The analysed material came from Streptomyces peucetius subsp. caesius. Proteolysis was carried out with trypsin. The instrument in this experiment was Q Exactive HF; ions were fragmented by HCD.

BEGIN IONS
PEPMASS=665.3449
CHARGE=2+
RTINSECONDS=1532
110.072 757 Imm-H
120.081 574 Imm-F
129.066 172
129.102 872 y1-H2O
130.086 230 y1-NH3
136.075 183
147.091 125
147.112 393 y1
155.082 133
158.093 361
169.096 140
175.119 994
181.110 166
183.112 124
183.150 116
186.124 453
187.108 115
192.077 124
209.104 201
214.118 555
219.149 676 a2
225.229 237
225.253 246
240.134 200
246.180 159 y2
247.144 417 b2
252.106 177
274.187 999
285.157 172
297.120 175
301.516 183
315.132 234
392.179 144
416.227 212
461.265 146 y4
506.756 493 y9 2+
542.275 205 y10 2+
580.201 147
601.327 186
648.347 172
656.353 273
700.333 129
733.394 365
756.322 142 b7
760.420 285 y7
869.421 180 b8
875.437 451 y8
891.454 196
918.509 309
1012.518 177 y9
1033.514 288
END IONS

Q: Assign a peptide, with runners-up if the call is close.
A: FVAHN(+0.98)GEINTVK
Match confidence: confident

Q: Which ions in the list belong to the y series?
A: y1, y2, y4, y7, y8, y9 and y10.